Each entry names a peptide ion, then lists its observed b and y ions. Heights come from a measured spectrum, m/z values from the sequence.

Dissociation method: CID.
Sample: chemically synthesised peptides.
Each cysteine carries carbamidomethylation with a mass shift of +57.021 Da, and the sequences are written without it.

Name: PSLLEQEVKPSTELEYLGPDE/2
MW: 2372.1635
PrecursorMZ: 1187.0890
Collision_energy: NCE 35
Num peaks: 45
360.140 16 y3
411.260 5 b4
417.162 48 y4
530.246 30 y5
540.303 14 b5
604.830 1 b11^2
655.354 2 b12^2
668.361 18 b6
693.309 34 y6
719.875 3 b13^2
739.357 1 y13^2
776.417 2 b14^2
788.891 3 y14^2
797.404 40 b7
822.352 11 y7
853.412 1 y15^2
896.472 89 b8
922.470 15 b16^2
935.436 11 y8
979.012 19 b17^2
981.963 2 y17^2
1007.523 19 b18^2
1024.567 73 b9
1038.505 2 y18^2
1056.049 5 b19^2
1064.478 4 y9
1095.047 4 y19^2
1113.562 39 b20^2
1121.620 7 b10
1138.563 15 y20^2
1165.526 10 y10
1208.652 4 b11
1252.558 4 y11
1309.700 8 b12
1349.611 100 y12
1438.742 19 b13
1477.706 43 y13
1551.826 21 b14
1576.774 19 y14
1680.869 36 b15
1705.817 9 y15
1833.875 4 y16
1843.932 43 b16
1957.016 68 b17
1962.918 6 y17

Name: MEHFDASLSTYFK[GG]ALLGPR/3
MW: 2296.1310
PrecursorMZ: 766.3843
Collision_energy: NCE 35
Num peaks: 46
261.090 7 b2
272.172 17 y2
273.112 3 b4^2
329.193 100 y3
330.626 15 b5^2
398.149 15 b3
409.661 3 b7^2
434.772 14 y7^2
442.277 58 y4
466.203 6 b8^2
508.306 37 y8^2
509.719 8 b9^2
545.218 7 b4
555.361 49 y5
560.242 7 b10^2
589.838 24 y9^2
626.398 82 y6
640.362 12 y10^2
641.774 24 b11^2
660.245 21 b5
683.878 33 y11^2
715.308 17 b12^2
731.282 43 b6
740.420 19 y12^2
783.936 12 y13^2
818.314 19 b7
819.454 24 y14^2
836.377 24 b13^2
868.536 44 y7
871.896 18 b14^2
876.968 35 y15^2
928.438 78 b15^2
931.398 26 b8
950.502 50 y16^2
984.980 54 b16^2
1013.491 28 b17^2
1015.605 49 y8
1018.430 50 b9
1062.017 7 b18^2
1083.553 18 y18^2
1119.478 10 b10
1178.668 12 y9
1279.716 6 y10
1282.541 17 b11
1366.748 3 y11
1429.609 14 b12

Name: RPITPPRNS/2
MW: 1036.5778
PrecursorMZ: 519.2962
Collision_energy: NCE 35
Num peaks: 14
237.127 3 y4^2
331.703 3 b6^2
367.245 12 b3
409.753 62 b7^2
441.246 25 y8^2
466.775 100 b8^2
468.293 56 b4
473.247 6 y4
565.346 6 b5
570.299 28 y5
662.398 3 b6
671.347 19 y6
784.431 6 y7
881.484 72 y8

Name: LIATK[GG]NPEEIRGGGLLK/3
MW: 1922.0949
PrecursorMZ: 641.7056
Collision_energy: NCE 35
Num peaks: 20
227.175 4 b2
399.260 1 b4
407.269 4 y8^2
471.790 3 y9^2
491.272 4 b8^2
536.311 2 y10^2
555.793 2 b9^2
584.838 13 y11^2
612.335 1 b10^2
700.446 1 y7
755.441 3 b6
762.928 8 y13^2
775.918 2 b14^2
813.531 19 y8
832.460 2 b15^2
848.971 100 y15^2
852.494 9 b7
889.002 2 b16^2
905.513 2 y16^2
942.573 1 y9

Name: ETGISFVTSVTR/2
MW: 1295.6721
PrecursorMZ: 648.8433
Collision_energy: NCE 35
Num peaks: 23
231.098 1 b2
276.167 9 y2
288.119 4 b3
375.235 7 y3
401.203 9 b4
448.745 1 y8^2
462.267 28 y4
488.235 6 b5
505.287 2 y9^2
533.798 4 y10^2
563.315 65 y5
584.322 2 y11^2
635.304 6 b6
662.383 42 y6
734.372 8 b7
809.452 40 y7
835.420 4 b8
896.484 100 y8
922.452 2 b9
1009.568 2 y9
1021.520 2 b10
1066.589 10 y10
1122.568 2 b11

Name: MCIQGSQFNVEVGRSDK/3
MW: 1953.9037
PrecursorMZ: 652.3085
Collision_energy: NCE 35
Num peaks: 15
292.078 12 b2
405.162 4 b3
533.221 3 b4
562.294 1 y5
575.796 2 y10^2
590.242 1 b5
639.826 5 y11^2
661.363 1 y6
677.275 2 b6
683.341 5 y12^2
711.852 42 y13^2
775.882 42 y14^2
790.405 3 y7
832.424 100 y15^2
912.439 22 y16^2

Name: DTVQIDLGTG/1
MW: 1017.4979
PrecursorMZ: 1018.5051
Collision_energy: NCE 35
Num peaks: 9
444.209 5 b4
557.293 15 b5
575.304 4 y6
672.320 14 b6
703.362 6 y7
785.404 63 b7
802.430 2 y8
842.425 36 b8
943.473 100 b9

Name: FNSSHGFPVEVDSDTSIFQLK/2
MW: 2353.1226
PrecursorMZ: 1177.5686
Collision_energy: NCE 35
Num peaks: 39
388.255 1 y3
535.324 9 y4
573.242 6 b5
577.290 2 y10^2
630.263 7 b6
648.408 3 y5
735.440 3 y6
759.828 8 b14^2
777.331 42 b7
836.488 20 y7
874.384 3 b8
891.451 1 y16^2
910.410 1 b17^2
951.515 4 y8
959.981 18 y17^2
973.453 10 b9
983.945 1 b18^2
1003.497 4 y18^2
1038.547 25 y9
1047.013 10 y19^2
1047.974 6 b19^2
1102.495 15 b10
1104.034 5 y20^2
1104.516 6 b20^2
1153.573 18 y10
1201.564 10 b11
1252.642 13 y11
1316.591 25 b12
1381.685 14 y12
1403.623 2 b13
1480.753 2 y13
1518.650 16 b14
1577.806 100 y14
1619.697 4 b15
1706.729 3 b16
1724.874 11 y15
1781.896 23 y16
1819.813 8 b17
1966.882 6 b18

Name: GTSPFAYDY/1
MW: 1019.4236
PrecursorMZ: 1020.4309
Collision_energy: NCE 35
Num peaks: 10
297.108 2 y2
460.171 1 y3
490.230 3 b5
531.209 5 y4
561.267 13 b6
678.277 4 y5
724.330 36 b7
775.330 100 y6
839.357 36 b8
862.362 29 y7

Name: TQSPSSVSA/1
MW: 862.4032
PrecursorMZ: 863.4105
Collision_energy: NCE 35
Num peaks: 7
450.219 1 y5
501.230 2 b5
547.272 67 y6
588.262 5 b6
634.304 62 y7
687.331 100 b7
774.363 24 b8

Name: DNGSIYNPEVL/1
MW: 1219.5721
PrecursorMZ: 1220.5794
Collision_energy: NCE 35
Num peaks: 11
457.266 9 y4
487.215 2 b5
571.309 10 y5
650.278 2 b6
734.372 9 y6
764.321 34 b7
847.456 2 y7
990.416 7 b9
991.509 6 y9
1089.485 100 b10
1105.552 1 y10

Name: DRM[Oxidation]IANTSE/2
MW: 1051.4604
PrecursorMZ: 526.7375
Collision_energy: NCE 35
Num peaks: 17
148.060 2 y1
235.092 46 y2
272.135 6 b2
336.140 40 y3
409.695 21 b7^2
419.171 17 b3
450.183 47 y4
453.211 60 b8^2
469.224 11 y8^2
521.220 2 y5
532.255 11 b4
603.292 80 b5
634.304 7 y6
717.335 83 b6
781.340 6 y7
818.383 100 b7
905.415 87 b8